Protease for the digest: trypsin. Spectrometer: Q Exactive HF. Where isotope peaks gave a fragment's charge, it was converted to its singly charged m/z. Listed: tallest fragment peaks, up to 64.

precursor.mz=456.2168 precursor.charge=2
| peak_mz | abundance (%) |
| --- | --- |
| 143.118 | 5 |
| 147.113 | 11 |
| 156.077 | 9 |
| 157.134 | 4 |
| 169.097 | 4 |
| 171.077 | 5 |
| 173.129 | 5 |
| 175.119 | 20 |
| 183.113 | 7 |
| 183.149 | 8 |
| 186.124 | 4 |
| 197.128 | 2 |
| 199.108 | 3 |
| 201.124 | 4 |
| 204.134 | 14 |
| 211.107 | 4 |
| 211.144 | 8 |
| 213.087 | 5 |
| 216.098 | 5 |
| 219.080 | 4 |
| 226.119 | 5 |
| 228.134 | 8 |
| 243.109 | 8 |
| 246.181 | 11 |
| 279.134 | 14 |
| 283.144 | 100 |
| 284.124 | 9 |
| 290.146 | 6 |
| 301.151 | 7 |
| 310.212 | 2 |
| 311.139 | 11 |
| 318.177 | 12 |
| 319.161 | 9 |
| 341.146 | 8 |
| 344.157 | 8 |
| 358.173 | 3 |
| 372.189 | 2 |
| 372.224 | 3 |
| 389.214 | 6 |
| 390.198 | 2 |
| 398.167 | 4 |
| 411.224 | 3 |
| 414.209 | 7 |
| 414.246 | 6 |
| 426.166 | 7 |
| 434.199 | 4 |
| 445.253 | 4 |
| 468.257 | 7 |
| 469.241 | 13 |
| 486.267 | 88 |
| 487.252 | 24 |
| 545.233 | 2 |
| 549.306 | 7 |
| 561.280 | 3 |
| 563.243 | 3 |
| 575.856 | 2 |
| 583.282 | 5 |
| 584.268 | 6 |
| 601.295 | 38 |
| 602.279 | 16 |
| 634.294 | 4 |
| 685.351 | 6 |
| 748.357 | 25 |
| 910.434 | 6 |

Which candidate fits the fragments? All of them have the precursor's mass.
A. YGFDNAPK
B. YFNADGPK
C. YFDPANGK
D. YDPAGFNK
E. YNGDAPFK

C, peptide YFDPANGK. b and y ions that find a matching peak: 2 for A, 6 for B, 10 for C, 2 for D and 2 for E.

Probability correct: 99%
Labelled peaks: 147.113 y1+, 169.097 internal PA, 186.124 y2-H2O+, 204.134 y2+, 213.087 internal DP, 243.109 internal ANG, 283.144 a2+, 284.124 internal DPA, 301.151 y6++, 311.139 b2+, 318.177 y3+, 372.189 y4-NH3+, 389.214 y4+, 398.167 a3+, 426.166 b3+, 469.241 y5-NH3+, 486.267 y5+, 583.282 y6-H2O+, 584.268 y6-NH3+, 601.295 y6+, 748.357 y7+